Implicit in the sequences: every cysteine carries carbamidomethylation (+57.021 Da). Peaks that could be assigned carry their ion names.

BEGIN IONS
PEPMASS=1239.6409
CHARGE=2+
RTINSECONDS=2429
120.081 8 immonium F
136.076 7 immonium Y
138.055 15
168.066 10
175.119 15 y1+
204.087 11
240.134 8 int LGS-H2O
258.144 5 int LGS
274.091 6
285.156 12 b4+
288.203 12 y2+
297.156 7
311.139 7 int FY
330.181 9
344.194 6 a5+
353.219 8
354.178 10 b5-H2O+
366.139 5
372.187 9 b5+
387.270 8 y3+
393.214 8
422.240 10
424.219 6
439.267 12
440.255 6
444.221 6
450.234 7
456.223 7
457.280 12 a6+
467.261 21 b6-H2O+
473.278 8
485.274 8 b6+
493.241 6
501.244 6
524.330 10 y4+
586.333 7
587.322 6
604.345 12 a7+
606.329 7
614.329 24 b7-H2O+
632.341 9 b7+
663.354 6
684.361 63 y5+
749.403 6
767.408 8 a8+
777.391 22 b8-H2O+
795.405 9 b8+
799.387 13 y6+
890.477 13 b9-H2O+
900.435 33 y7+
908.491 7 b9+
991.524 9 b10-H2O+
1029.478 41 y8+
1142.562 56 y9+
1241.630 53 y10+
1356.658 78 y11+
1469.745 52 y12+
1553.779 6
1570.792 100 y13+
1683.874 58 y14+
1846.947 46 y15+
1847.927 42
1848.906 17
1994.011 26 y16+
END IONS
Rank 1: GGLGSLFYLTLDVLETDCHVLR (0.99)
Molecular formula: C111H176N28O34S
Theoretical neutral mass: 2477.2624 Da
Precursor error: +1.9 ppm
Share of listed intensity explained: 78%
Cleavages seen: 18 of 21

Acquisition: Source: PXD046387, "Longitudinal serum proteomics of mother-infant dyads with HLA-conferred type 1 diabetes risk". The sample was taken from Homo sapiens. Conditions of this sample: material: serum; clinical group: HLA-conferred type 1 diabetes risk; time: time of delivery. The sample was digested using trypsin. The spectra come from Q Exactive HF, and fragmentation was by HCD.